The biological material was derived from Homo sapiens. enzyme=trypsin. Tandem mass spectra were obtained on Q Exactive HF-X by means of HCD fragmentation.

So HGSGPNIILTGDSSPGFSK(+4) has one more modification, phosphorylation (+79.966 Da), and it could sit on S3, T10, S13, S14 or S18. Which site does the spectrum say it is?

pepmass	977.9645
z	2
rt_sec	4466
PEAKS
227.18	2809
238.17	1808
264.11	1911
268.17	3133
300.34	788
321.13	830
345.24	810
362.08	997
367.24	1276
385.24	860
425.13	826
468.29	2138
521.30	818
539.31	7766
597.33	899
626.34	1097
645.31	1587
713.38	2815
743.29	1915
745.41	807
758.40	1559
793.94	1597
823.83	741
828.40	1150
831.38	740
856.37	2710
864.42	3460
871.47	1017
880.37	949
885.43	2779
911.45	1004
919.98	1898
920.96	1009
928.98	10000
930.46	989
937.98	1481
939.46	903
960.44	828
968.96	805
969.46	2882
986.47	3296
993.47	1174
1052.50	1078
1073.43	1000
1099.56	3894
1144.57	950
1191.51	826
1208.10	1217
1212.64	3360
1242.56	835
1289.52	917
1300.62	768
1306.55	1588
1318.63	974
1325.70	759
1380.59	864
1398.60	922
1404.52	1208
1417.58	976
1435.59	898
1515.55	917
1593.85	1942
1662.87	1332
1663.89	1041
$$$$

The evidence from y10 at 986.47, y11 at 1099.56 and y12 at 1212.64 fits S3 and not T10. The signal assigned to y10 at 986.47, y11 at 1099.56 and y12 at 1212.64 is compatible with S3 and not with S13. Take y10 at 986.47, y11 at 1099.56 and y12 at 1212.64: this evidence fits S3 and not S14. HGS(ph)GPNIILTGDSSPGFSK(+4), modified at S3.

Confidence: 99%
Matched peaks:
ion	m/z
int. II	227.18
y2	238.17
b3-H3PO4	264.11
b4-H3PO4	321.13
b3	362.08
y3	385.24
y5-H2O	521.30
y5	539.31
y6	626.34
b7-H3PO4	645.31
y7	713.38
b7	743.29
b8-H3PO4	758.40
y8	828.40
b8	856.37
b9-H3PO4	871.47
y9	885.43
p-H3PO4++	928.98
p-H2O++	968.96
b9	969.46
y10	986.47
b10-H2O	1052.50
y11	1099.56
b12-H3PO4	1144.57
y12	1212.64
b12	1242.56
b14-H3PO4	1318.63
b14-H2O	1398.60
y16	1593.85
y17-H3PO4	1662.87